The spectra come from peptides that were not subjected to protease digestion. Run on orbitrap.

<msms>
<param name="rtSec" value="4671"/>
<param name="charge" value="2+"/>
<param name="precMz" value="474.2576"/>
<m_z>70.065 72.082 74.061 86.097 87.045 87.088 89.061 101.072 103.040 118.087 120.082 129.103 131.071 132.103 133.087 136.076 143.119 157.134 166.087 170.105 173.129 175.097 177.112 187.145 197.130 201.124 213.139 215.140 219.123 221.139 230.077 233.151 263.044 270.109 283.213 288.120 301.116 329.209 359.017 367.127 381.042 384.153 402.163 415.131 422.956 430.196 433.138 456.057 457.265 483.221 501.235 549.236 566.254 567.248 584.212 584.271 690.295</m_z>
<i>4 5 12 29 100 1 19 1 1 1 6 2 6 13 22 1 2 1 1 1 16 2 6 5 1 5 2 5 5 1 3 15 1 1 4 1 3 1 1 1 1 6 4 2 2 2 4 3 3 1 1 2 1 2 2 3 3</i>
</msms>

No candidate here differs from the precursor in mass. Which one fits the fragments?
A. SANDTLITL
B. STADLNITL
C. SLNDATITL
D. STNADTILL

C, SLNDATITL. Matching the b and y ions to the spectrum gives 2 for A, 2 for B, 5 for C and 1 for D.

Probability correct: 0.99
Fragment matches: 86.097: L/I immonium | 173.129: a2 | 233.151: y2 | 132.103: y1 | 74.061: T immonium | 215.140: y2-H2O | 201.124: b2 | 402.163: int. NDAT | 301.116: int. NDA | 584.271: b6-H2O | 430.196: b4 | 270.109: int. DAT-H2O | 483.221: b5-H2O | 501.235: b5 | 288.120: int. DAT